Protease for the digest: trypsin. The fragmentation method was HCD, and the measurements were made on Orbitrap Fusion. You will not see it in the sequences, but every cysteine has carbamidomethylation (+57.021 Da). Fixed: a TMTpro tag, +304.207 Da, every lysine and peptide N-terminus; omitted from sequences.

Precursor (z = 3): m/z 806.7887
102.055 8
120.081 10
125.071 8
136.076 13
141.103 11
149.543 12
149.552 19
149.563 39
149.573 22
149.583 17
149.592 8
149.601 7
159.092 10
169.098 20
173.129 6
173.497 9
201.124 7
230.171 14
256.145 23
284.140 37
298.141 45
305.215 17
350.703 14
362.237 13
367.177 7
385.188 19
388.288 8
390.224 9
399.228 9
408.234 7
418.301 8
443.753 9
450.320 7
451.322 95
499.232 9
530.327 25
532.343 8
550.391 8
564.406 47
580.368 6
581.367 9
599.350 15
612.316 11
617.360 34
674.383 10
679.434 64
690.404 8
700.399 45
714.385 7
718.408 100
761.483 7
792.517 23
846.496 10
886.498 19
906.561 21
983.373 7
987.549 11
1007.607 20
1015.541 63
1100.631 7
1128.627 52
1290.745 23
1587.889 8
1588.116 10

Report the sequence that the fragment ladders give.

The precursor m/z of 806.7887 at charge 3+ translates to a neutral mass of 2417.344 Da.

y series (read from the C-terminus; start 19.018, water plus a proton):
y1 451.322: +432.304 = K(+304.21)
y2 564.406: +113.084 = L/I
y3 679.434: +115.028 = D
y4 792.517: +113.083 = L/I
y5 906.561: +114.044 = N
y6 1007.607: +101.046 = T
y8 1290.745: +283.138 = a mass that would fit P + W
What remains between the final y ion and the whole peptide (MH+)? 1127.61 = a gap that this step does not resolve

b series, read from the N-terminus, starting from a proton (1.007):
b1 362.237: +361.230 = G with the terminal +304.21
b3 530.327: +168.090 = a mass that would fit A + P
b4 617.360: +87.033 = S
b5 718.408: +101.048 = T
b7 886.498: +168.090 = a mass that would fit A + P
b8 1015.541: +129.043 = E
b9 1128.627: +113.086 = L/I

Partial sequence: G<gap 168.090>ST<gap 168.090>EL<gap 283.138>TNLDLK. L is written for L/I.

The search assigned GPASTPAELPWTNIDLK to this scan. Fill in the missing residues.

- PA: calculated 168.090, observed 168.090
- PA: calculated 168.090, observed 168.090
- PW: calculated 283.132, observed 283.138
Peptide mass: 2417.345 Da (calculated).

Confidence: 0.99
Ion assignments: 102.06: Imm-E, 141.10: int(PA-CO), 159.09: Imm-W, 169.10: int(PA), 256.15: int(PW-CO), 284.14: int(PW), 298.14: int(PAE), 305.22: cleaved tag, 362.24: b(1), 367.18: int(PWT-H2O), 385.19: int(PWT), 451.32: y(1), 499.23: int(PWTN), 530.33: b(3), 564.41: y(2), 599.35: b(4)-H2O, 612.32: int(PWTNI), 617.36: b(4), 679.43: y(3), 700.40: b(5)-H2O, 718.41: b(5), 792.52: y(4), 886.50: b(7), 906.56: y(5), 987.55: a(8), 1007.61: y(6), 1015.54: b(8), 1100.63: a(9), 1128.63: b(9), 1290.75: y(8)